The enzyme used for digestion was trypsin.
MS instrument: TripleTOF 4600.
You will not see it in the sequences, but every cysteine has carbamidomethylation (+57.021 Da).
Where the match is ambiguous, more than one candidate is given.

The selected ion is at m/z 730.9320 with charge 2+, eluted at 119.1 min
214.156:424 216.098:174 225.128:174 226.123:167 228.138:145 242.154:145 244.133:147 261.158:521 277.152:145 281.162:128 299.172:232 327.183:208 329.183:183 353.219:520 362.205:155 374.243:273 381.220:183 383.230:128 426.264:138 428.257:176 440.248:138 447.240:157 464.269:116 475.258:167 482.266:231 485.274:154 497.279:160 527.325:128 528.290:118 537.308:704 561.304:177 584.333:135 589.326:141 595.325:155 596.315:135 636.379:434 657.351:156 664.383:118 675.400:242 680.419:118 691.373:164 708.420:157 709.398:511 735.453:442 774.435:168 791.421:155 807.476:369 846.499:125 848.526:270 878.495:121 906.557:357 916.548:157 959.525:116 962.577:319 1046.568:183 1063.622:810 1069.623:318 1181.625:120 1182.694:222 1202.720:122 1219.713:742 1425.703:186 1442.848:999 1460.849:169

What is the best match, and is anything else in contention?
QIGVTNIVVYINK, very strong, 99%

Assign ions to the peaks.
| m/z | ion |
|---|---|
| 214.156 | a2 |
| 216.098 | TN internal |
| 225.128 | b2-NH3 |
| 228.138 | NI internal |
| 242.154 | b2 |
| 244.133 | y2-NH3 |
| 261.158 | y2 |
| 281.162 | b3-H2O |
| 299.172 | b3 |
| 329.183 | TNI internal |
| 374.243 | y3 |
| 381.220 | b4-NH3 |
| 428.257 | VTNI internal |
| 482.266 | b5-NH3 |
| 537.308 | y4 |
| 595.325 | b6-H2O |
| 596.315 | b6-NH3 |
| 636.379 | y5 |
| 708.420 | b7-H2O |
| 709.398 | b7-NH3 |
| 735.453 | y6 |
| 807.476 | b8-H2O |
| 848.526 | y7 |
| 906.557 | b9-H2O |
| 962.577 | y8 |
| 1063.622 | y9 |
| 1069.623 | b10-H2O |
| 1182.694 | b11-H2O |
| 1219.713 | y11 |

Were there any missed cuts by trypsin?
None.

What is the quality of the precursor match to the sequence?
Theory gives m/z 730.9272; the error is then +6.6 ppm.

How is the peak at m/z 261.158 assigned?
m/z 261.158 corresponds to y2, i.e. the last 2 residues (NK), charge 1+.